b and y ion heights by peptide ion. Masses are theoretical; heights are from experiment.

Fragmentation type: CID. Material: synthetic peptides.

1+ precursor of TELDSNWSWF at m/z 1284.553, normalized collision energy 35
439.198 = 14 = y_3; 459.209 = 32 = b_4; 546.241 = 35 = b_5; 625.277 = 155 = y_4;
660.284 = 70 = b_6; 739.320 = 44 = y_5; 826.352 = 56 = y_6; 846.363 = 453 = b_7;
933.395 = 378 = b_8; 941.379 = 39 = y_7; 1054.463 = 254 = y_8; 1119.474 = 1000 = b_9;
1183.505 = 11 = y_9

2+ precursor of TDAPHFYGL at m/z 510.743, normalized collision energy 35
189.123 = 245 = y_2; 217.082 = 561 = b_2; 288.119 = 182 = b_3; 335.153 = 5 = b_6++;
352.187 = 88 = y_3; 367.187 = 8 = y_6++; 385.172 = 16 = b_4; 402.706 = 373 = y_7++;
416.685 = 39 = b_7++; 445.196 = 121 = b_8++; 460.219 = 49 = y_8++; 499.255 = 71 = y_4;
522.231 = 77 = b_5; 636.314 = 100 = y_5; 669.299 = 111 = b_6; 733.367 = 596 = y_6;
804.404 = 1000 = y_7; 832.362 = 372 = b_7; 889.384 = 231 = b_8; 919.431 = 71 = y_8

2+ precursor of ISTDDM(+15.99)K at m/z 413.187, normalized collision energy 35
147.113 = 13 = y_1; 201.123 = 308 = b_2; 294.148 = 284 = y_2; 302.171 = 4 = b_3;
313.129 = 94 = y_5++; 356.645 = 16 = y_6++; 409.175 = 1 = y_3; 417.198 = 2 = b_4;
524.202 = 89 = y_4; 532.225 = 203 = b_5; 625.250 = 1000 = y_5; 679.260 = 15 = b_6;
712.282 = 462 = y_6

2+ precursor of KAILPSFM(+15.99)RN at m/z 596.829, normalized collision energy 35
200.139 = 23 = b_2; 262.184 = 5 = b_5++; 289.162 = 5 = y_2; 313.223 = 108 = b_3;
379.234 = 3 = b_7++; 384.179 = 62 = y_6++; 426.307 = 435 = b_4; 436.197 = 20 = y_3;
440.721 = 34 = y_7++; 452.752 = 18 = b_8++; 497.263 = 19 = y_8++; 523.360 = 43 = b_5;
530.802 = 101 = b_9++; 532.781 = 28 = y_9++; 583.266 = 53 = y_4; 610.392 = 10 = b_6;
670.298 = 34 = y_5; 757.461 = 24 = b_7; 767.350 = 1000 = y_6; 880.435 = 189 = y_7;
904.496 = 12 = b_8; 993.519 = 122 = y_8; 1060.597 = 12 = b_9; 1064.556 = 144 = y_9